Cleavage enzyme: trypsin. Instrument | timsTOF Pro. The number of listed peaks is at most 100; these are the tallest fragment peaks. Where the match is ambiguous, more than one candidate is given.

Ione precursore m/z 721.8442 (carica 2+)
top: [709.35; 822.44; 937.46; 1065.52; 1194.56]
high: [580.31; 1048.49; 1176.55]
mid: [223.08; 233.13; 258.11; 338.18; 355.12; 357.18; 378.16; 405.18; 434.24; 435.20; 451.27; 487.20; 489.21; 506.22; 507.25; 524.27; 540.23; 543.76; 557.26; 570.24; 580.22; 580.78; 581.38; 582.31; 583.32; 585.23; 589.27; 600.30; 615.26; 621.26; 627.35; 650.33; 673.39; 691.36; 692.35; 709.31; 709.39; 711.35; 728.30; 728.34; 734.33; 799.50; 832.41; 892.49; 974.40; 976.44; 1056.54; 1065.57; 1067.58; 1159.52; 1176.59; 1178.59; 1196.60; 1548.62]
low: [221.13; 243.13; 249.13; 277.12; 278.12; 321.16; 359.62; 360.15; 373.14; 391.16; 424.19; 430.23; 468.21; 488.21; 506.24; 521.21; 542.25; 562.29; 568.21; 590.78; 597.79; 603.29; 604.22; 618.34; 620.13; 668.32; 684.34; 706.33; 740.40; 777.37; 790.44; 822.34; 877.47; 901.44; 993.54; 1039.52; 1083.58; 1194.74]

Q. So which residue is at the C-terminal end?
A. Residue: arginine (R).

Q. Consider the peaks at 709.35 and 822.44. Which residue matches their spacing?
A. The residue mass of leucine or isoleucine (L/I) is 113.08, which matches the gap of 113.09.

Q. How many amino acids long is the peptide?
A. 11 residues in total.

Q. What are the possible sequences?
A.
1. TFEQDIEELYR | secure

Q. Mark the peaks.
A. 1194.56 is y9 | 937.46 is y7 | 1065.52 is y8 | 709.35 is y5 | 822.44 is y6 | 1048.49 is y8-NH3 | 1176.55 is y9-H2O | 580.31 is y4 | 524.27 is y8-H2O 2+ | 434.24 is y3-NH3 | 378.16 is b3 | 589.27 is y9-NH3 2+ | 506.22 is b4 | 621.26 is b5 | 734.33 is b6 | 451.27 is y3 | 258.11 is internal EQ | 338.18 is y2 | 974.40 is b8-H2O | 405.18 is internal FEQ | 597.79 is y9 2+ | 562.29 is y4-H2O | 604.22 is b5-NH3 | 360.15 is b3-H2O | 488.21 is b4-H2O | 221.13 is a2 | 321.16 is y2-NH3 | 277.12 is internal FE

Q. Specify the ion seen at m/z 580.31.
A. m/z 580.31 = y4; the last 4 residues (ELYR), charge 1+.

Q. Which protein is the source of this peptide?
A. Angiotensin-converting enzyme (ace, A0A8C9ZVH2, Sander lucioperca), residues 250 to 260.